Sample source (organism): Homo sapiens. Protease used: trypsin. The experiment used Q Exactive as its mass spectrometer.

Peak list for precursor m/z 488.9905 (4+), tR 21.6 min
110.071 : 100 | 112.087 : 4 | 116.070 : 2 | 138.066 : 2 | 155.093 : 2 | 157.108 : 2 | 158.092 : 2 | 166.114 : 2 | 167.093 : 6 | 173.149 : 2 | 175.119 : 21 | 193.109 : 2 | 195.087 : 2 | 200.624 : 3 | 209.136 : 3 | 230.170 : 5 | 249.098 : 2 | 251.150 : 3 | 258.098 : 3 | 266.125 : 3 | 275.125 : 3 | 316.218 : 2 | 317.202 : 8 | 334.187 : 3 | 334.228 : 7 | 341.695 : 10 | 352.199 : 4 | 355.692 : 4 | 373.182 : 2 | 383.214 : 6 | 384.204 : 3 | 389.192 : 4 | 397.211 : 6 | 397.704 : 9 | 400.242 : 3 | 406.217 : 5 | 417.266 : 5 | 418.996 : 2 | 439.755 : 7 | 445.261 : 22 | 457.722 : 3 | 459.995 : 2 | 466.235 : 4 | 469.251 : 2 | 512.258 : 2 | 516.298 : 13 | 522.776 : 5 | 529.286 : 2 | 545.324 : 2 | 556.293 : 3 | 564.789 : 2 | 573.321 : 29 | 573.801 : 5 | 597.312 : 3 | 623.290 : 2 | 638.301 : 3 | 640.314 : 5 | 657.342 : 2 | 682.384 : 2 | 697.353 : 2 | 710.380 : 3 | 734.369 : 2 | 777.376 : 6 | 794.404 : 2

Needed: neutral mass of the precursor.
It is 1951.933 Da, since (m/z − 1.00728) × 4 gives that value.

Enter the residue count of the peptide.
Residues: 14.

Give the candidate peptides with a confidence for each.
(tmt)-SQAGHTLHHQES(ph)RR [99%]

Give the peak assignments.
110.071: imm. H, 112.087: imm. R-NH3, 157.108: y1-H2O, 158.092: y1-NH3, 166.114: y2++, 167.093: int. GH-CO, 175.119: y1, 195.087: int. GH, 200.624: y3-H3PO4++, 230.170: tag ion, 251.150: int. LH, 266.125: int. HQ, 275.125: int. HH, 317.202: b1, 334.187: int. HTL-H2O, 352.199: int. HTL, 355.692: b5++, 397.211: b6-H2O++, 397.704: b6-NH3++, 400.242: y3-H3PO4, 406.217: b6++, 417.266: a2, 445.261: b2, 466.235: y7-H3PO4++, 516.298: b3, 522.776: b8-NH3++, 529.286: y4-H3PO4, 545.324: a4, 556.293: b4-NH3, 573.321: b4, 657.342: y5-H3PO4, 682.384: a5, 710.380: b5, 794.404: b6-NH3

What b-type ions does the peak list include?
b1, b2, b3, b4, b5 and b6.

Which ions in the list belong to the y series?
y1 and y2.

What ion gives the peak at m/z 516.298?
That's b3 at m/z 516.298, in other words the first 3 residues (SQA), charge 1+.